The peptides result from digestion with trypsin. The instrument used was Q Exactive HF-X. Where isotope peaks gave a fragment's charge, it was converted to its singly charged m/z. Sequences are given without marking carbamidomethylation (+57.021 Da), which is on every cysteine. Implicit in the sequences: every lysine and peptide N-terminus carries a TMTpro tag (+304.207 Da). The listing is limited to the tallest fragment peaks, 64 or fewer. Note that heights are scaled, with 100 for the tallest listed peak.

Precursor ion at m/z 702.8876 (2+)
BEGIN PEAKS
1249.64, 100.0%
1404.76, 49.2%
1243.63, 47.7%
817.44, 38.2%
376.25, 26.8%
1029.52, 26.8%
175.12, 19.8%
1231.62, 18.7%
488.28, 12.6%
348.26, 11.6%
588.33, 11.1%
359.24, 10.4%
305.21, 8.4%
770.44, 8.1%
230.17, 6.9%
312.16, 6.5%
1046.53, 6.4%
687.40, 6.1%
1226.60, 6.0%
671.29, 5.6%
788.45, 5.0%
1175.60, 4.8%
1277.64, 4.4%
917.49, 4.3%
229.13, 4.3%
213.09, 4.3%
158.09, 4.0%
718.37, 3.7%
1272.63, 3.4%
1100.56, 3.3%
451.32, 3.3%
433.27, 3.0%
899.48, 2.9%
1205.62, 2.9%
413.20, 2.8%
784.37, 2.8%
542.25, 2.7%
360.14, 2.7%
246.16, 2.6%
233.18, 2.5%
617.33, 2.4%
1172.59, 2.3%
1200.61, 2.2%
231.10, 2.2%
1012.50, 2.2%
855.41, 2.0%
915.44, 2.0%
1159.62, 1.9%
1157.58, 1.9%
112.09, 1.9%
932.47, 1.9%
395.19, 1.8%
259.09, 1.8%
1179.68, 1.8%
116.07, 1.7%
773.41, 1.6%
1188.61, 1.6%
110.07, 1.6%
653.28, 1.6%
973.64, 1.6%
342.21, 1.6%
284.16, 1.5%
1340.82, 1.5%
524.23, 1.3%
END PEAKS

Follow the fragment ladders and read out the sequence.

At charge 2+, a precursor m/z of 702.8876 gives a neutral mass of 1403.761 Da.

y ions read from the C-terminal end; the starting point is water plus a proton (19.018):
y1 175.12: +156.10 = R
y2 246.16: +71.04 = A
y3 359.24: +113.08 = L/I
y4 488.28: +129.04 = E
y5 617.33: +129.05 = E
y6 718.37: +101.04 = T
y7 817.44: +99.07 = V
y8 932.47: +115.03 = D
y9 1029.52: +97.05 = P
From: last y ion; to: whole peptide (MH+); difference: 375.25 = A with the terminal +304.21

b ladder, read from the N-terminal end, beginning with a proton (1.007):
b1 376.25: +375.24 = A with the terminal +304.21
b3 588.33: +212.08 = possibly D + P (order not shown)
b4 687.40: +99.07 = V
b5 788.45: +101.05 = T
b6 917.49: +129.04 = E
b7 1046.53: +129.04 = E
b8 1159.62: +113.09 = L/I
MH+ minus water minus the last b ion: 227.14 = possibly A + R, or L/I + N, or Q + V (order not shown)

The assignment is APDVTEELAR, and calculation gives its mass as 1403.758 Da. The ladders do not distinguish L from I.

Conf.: 0.99
Annotated peaks: 112.09 is immonium R-NH3, 158.09 is y(1)-NH3, 175.12 is y(1), 213.09 is PD internal, 229.13 is y(2)-NH3, 231.10 is TE internal, 246.16 is y(2), 259.09 is EE internal, 305.21 is whole tag, 312.16 is PDV internal, 342.21 is y(3)-NH3, 348.26 is a(1), 359.24 is y(3), 360.14 is TEE internal, 376.25 is b(1), 413.20 is PDVT internal, 488.28 is y(4), 542.25 is PDVTE internal, 588.33 is b(3), 617.33 is y(5), 671.29 is PDVTEE internal, 687.40 is b(4), 718.37 is y(6), 770.44 is b(5)-H2O, 788.45 is b(5), 817.44 is y(7), 899.48 is b(6)-H2O, 915.44 is y(8)-NH3, 917.49 is b(6), 932.47 is y(8), 1012.50 is y(9)-NH3, 1029.52 is y(9), 1046.53 is b(7), 1159.62 is b(8), 1404.76 is prec